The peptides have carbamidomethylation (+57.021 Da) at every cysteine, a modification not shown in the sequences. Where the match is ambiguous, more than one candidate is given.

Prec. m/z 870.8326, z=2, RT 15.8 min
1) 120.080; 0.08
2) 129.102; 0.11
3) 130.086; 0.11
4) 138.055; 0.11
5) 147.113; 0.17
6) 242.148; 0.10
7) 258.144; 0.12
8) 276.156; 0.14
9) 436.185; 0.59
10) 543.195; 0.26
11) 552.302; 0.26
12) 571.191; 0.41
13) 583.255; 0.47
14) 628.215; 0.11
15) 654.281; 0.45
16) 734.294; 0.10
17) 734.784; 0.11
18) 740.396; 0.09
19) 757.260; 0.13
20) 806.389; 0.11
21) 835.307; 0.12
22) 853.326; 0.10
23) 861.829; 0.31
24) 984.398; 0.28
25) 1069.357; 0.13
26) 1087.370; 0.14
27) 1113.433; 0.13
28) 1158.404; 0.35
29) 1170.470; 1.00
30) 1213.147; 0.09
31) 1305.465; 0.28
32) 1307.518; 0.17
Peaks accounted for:
y10: 1170.470
y3: 436.185
y4: 583.255
y5: 654.281
b5: 571.191
b11: 1158.404
p-H2O++: 861.829
y8: 984.398
b12: 1305.465
a5: 543.195
y1: 147.113
y11: 1307.518
b10: 1087.370
y2: 276.156
b7: 757.260
b10-H2O: 1069.357
y9: 1113.433
y14++: 835.307
y2-H2O: 258.144
b6: 628.215
y1-NH3: 130.086
y1-H2O: 129.102
y12++: 734.294
imm F: 120.080
Rank 1: ASDCHGEDSQAFCEK, probability 99%
Precursor mass error: -0.5 ppm
Protein: Alpha-2-macroglobulin (A2M, P01023)
Residues: 275-289
Organism: Homo sapiens

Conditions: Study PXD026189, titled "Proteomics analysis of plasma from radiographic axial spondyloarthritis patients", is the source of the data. Taxon: Homo sapiens. Proteolytic enzyme: trypsin. The mass spectrometer was Q Exactive HF.